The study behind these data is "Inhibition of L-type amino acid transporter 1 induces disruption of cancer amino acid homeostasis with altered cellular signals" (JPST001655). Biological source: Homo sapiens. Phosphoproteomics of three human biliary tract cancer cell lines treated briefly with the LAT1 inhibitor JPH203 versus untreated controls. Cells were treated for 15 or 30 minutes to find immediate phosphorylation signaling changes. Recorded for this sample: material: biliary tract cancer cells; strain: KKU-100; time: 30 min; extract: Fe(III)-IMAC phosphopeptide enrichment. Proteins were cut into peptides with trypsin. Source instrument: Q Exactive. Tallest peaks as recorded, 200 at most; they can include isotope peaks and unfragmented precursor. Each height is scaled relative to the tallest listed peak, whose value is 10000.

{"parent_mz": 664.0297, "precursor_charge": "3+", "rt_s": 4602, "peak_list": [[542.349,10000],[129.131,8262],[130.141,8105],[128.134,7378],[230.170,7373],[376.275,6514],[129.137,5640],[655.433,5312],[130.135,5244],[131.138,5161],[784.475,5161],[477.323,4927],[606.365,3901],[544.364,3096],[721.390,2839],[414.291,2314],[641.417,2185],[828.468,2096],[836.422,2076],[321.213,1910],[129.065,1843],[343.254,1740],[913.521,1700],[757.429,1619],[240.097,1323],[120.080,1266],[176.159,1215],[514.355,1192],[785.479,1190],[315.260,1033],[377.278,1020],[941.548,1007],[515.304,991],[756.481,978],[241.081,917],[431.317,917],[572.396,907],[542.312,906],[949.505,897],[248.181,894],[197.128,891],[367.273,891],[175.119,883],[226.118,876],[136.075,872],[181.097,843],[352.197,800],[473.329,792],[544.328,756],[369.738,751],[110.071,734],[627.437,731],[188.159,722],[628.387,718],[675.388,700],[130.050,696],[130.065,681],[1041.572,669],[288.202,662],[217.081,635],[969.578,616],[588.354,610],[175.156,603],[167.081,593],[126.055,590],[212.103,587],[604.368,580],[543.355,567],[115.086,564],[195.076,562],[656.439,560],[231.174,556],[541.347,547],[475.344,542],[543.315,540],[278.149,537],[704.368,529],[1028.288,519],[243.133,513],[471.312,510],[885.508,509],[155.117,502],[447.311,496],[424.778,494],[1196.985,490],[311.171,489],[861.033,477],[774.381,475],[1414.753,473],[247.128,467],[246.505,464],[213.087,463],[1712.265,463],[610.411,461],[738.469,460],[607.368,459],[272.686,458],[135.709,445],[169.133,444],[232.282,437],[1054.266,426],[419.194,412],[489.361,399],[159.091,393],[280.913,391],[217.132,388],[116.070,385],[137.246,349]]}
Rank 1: [TMT6plex]-IAQLEEQLDN[Deamidated]ETK[TMT6plex]
Confidence: 99%
Elemental formula: C80[13C]8H146N18[15N]2O31 | Monoisotopic mass: 1989.0672 Da | Intensity explained: 65% | Bond coverage: 12 of 12 | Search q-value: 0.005 | From protein: Myosin-9 (MYH9, P35579) | Location: 1816-1828 | Species: Homo sapiens | Neutral mass: 1989.067 Da | Order not fixed by the main ion series: none
What each peak is: y1 (376.275), y2 (477.323), y3 (606.365), y4 (721.390), y5 (836.422), y6 (949.505), b1 (343.254), b2 (414.291), b3 (542.349), b4 (655.433), b5 (784.475), b6 (913.521), b7 (1041.572), y3-18 (588.354), y4-17 (704.368), y4-18^2 (352.197), a1 (315.260), a3 (514.355), a4 (627.437), a5 (756.481), internal LE (243.133), tag ion (230.170), reporter (128.134), reporter (129.131), reporter (129.137), reporter (130.135), reporter (130.141), reporter (131.138), tag ion 13C (231.174), y1 13C (377.278), b3 13C (543.355), y3 13C (607.368), b4 13C (656.439), b5 13C (785.479)